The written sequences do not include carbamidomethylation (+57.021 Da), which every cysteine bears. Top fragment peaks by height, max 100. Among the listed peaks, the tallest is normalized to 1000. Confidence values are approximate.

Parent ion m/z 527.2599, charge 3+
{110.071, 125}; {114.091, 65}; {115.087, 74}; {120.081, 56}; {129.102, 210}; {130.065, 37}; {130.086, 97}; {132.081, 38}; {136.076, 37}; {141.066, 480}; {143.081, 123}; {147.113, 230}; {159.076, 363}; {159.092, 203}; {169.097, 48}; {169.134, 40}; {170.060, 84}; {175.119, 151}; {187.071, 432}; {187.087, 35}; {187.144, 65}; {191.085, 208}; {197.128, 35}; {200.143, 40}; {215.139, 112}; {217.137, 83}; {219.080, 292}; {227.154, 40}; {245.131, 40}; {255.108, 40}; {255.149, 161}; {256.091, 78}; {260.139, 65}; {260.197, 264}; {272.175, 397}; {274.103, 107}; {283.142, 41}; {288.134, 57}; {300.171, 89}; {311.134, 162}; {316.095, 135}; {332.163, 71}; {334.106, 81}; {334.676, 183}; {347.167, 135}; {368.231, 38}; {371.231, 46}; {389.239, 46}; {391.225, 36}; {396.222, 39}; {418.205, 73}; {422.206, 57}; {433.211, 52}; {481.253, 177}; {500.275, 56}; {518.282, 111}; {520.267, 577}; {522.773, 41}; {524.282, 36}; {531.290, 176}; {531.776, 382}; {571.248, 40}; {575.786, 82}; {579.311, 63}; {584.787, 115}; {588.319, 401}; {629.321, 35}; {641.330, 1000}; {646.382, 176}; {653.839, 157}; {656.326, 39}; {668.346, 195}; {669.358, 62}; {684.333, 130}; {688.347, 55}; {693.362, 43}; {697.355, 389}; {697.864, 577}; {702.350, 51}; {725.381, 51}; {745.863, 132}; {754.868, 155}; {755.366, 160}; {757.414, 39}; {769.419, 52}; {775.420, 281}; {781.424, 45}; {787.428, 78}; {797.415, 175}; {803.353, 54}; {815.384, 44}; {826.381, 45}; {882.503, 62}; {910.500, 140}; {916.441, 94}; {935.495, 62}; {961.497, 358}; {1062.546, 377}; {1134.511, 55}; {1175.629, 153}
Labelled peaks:
y1 +K: 147.113
y2 +L: 260.197
y3 +E: 389.239
y4 +E: 518.282
y5 +K: 646.382
y6 +E: 775.420
y7 +W: 961.497
y7^2+: 481.253
y8 +T: 1062.546
y8^2+: 531.776
y9 +L: 1175.629
y9^2+: 588.319
y10^2+ +M: 653.839
y11^2+ +S: 697.355
y12^2+ +D: 754.868
b2 +AD: 187.071
b3 +S: 274.103
y1-H2O: 129.102
y1-NH3: 130.086
y3-H2O: 371.231
y4-H2O: 500.275
y6-H2O: 757.414
y8-H2O^2+: 522.773
y9-H2O^2+: 579.311
y11-H2O^2+: 688.347
y12-H2O^2+: 745.863
b3-H2O: 256.091
a2: 159.076
internal DSM-H2O: 316.095
internal SML: 332.163
internal DSM: 334.106
internal SMLT: 433.211
imm W: 159.092
y12^2+ iso1: 755.366
Candidate peptides:
  ADSMLTWEKEELK, 99%
Explained intensity: 43%
Order not shown by the fragments: none

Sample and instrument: The method of fragmentation was HCD. These are synthetic peptides, not a digest.